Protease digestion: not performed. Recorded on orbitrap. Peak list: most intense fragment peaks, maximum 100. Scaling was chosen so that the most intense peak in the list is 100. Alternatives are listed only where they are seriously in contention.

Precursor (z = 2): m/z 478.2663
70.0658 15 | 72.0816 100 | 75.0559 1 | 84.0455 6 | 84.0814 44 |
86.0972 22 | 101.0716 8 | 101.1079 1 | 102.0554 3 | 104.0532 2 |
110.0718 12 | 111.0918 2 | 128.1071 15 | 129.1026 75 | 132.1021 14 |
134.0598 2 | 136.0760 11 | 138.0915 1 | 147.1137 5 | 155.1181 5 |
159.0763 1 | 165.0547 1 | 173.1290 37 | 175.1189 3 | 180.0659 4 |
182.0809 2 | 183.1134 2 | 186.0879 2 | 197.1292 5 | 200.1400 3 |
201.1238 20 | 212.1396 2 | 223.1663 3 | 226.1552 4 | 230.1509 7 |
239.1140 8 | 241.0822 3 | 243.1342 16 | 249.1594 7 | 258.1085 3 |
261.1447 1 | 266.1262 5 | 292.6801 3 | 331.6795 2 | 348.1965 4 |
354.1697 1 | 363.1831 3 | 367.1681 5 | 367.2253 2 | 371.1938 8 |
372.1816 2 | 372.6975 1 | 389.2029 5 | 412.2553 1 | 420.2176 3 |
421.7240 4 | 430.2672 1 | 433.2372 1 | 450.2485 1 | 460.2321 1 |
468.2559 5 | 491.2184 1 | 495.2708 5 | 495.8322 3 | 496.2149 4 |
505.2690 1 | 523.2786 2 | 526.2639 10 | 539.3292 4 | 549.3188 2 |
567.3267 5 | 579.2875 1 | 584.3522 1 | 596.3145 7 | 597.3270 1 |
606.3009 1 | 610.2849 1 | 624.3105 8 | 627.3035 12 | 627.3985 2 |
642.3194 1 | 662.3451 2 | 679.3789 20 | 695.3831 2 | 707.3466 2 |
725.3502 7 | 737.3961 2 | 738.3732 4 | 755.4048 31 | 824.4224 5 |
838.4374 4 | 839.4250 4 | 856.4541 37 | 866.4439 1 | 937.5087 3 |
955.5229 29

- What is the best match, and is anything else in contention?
  VTKTHQEL (0.99)

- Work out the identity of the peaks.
  72.0816: imm. V, 84.0455: imm. E-H2O, 84.0814: imm. K-NH3, 86.0972: imm. L/I, 101.0716: imm. Q, 101.1079: imm. K, 102.0554: imm. E, 110.0718: imm. H, 132.1021: y1, 173.1290: a2, 183.1134: b2-H2O, 201.1238: b2, 212.1396: int(TK-H2O), 230.1509: int(TK), 239.1140: int(TH), 243.1342: y2-H2O, 258.1085: int(QE), 261.1447: y2, 266.1262: int(HQ), 348.1965: b6(2+), 371.1938: y3-H2O, 372.1816: y3-NH3, 389.2029: y3, 412.2553: b4-H2O, 420.2176: y7-NH3(2+), 430.2672: b4, 468.2559: int(TKTH), 495.2708: int(KTHQ), 496.2149: int(THQE), 526.2639: y4, 539.3292: a5, 549.3188: b5-H2O, 567.3267: b5, 610.2849: y5-NH3, 695.3831: b6, 737.3961: y6-H2O, 738.3732: y6-NH3, 755.4048: y6, 824.4224: b7, 838.4374: y7-H2O, 839.4250: y7-NH3, 856.4541: y7, 955.5229: precursor

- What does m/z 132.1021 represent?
  m/z 132.1021: y1, the last residue (L), charge 1+.